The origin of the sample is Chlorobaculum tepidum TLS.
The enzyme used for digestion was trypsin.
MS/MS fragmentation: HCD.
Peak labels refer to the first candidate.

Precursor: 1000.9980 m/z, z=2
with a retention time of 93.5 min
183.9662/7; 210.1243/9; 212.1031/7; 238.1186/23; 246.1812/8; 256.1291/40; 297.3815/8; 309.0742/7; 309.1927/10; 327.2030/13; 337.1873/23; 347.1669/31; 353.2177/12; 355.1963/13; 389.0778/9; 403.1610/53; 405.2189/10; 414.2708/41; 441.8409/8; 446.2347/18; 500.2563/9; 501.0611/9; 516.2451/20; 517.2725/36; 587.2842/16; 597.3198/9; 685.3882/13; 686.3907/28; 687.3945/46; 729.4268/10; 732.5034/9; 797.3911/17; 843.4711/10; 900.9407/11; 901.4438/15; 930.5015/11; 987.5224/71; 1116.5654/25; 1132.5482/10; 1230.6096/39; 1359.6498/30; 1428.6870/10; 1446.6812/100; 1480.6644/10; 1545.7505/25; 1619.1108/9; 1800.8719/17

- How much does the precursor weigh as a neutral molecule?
  In daltons, 1999.981, from (m/z − 1.00728) × 2.

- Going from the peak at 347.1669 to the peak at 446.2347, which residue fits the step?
  Gap 99.0678: valine (V), residue mass 99.0684.

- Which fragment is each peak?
  * 347.1669 = y3 +GDR
* 446.2347 = y4 +V
* 517.2725 = y5 +A
* 729.4268 = y7 +LV
* 843.4711 = y8 +N
* 930.5015 = y9 +S
* 987.5224 = y10 +G
* 1116.5654 = y11 +E
* 1230.6096 = y12 +N
* 1359.6498 = y13 +E
* 1446.6812 = y14 +S
* 1545.7505 = y15 +V
* 1800.8719 = y18 +PGT
* 900.9407 = y18(2+)
* 355.1963 = b4
* 337.1873 = b4-H2O
* 327.2030 = a4
* 238.1186 = internal PGT-H2O
* 256.1291 = internal PGT
* 901.4438 = y18(2+) isotope

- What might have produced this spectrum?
  TVPGTVSENEGSNLVAVGDR 0.99

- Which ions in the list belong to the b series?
  b4.